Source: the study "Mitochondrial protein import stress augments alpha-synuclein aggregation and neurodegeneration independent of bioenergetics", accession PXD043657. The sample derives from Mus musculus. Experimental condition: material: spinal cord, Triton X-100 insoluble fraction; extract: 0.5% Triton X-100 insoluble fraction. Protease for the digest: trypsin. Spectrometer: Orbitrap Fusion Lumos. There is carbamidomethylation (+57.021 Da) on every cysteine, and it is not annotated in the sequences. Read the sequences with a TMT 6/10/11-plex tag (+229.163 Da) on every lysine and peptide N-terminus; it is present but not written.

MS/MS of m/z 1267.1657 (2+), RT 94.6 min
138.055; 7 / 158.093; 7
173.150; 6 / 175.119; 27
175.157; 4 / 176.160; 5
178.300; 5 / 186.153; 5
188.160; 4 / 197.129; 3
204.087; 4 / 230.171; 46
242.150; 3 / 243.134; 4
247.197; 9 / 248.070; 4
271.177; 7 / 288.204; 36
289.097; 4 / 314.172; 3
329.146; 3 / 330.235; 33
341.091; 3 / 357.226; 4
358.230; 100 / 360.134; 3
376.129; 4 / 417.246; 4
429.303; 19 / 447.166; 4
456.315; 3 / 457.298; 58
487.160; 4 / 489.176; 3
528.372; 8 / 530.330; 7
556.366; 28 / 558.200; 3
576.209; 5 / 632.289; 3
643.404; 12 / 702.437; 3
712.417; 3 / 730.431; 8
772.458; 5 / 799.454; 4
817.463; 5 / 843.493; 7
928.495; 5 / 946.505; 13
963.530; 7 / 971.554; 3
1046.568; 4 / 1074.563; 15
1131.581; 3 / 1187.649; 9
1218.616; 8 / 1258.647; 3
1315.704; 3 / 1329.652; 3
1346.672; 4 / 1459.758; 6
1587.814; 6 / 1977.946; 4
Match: QVVSSSEQLQSCQAEIIELR
Confidence: 99%
Monoisotopic mass: 2532.3057 Da
Mass error: +4.4 ppm
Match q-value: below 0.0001
Measured neutral mass: 2532.317 Da
Identified fragments: 358.230 (b1), 457.298 (b2), 230.171 (intact tag), 288.204 (y2), 330.235 (a1), 556.366 (b3), 175.119 (y1), 429.303 (a2), 1074.563 (b8), 946.505 (b7), 643.404 (b4), 1187.649 (b9), 1218.616 (y10), 528.372 (a3), 730.431 (b5), 158.093 (y1-NH3), 530.330 (y4), 843.493 (y7), 271.177 (y2-NH3), 1587.814 (y13), 1459.758 (y12), 817.463 (b6), 772.458 (y6), 928.495 (b7-H2O), 1977.946 (y17), 417.246 (y3), 447.166 (int(SCQA)), 1346.672 (y11), 376.129 (int(QSC)), 243.134 (int(EI)), 1046.568 (a8), 248.070 (int(SC)), 799.454 (b6-H2O), 289.097 (int(CQ)), 1315.704 (b10), 1131.581 (y9), 712.417 (b5-H2O), 242.150 (int(QL)), 314.172 (int(AEI)), 971.554 (y8), 329.146 (int(QAE)), 489.176 (int(CQAE)), 1329.652 (y11-NH3), 702.437 (a5), 1258.647 (prec-NH3(2+)), 360.134 (int(CQA))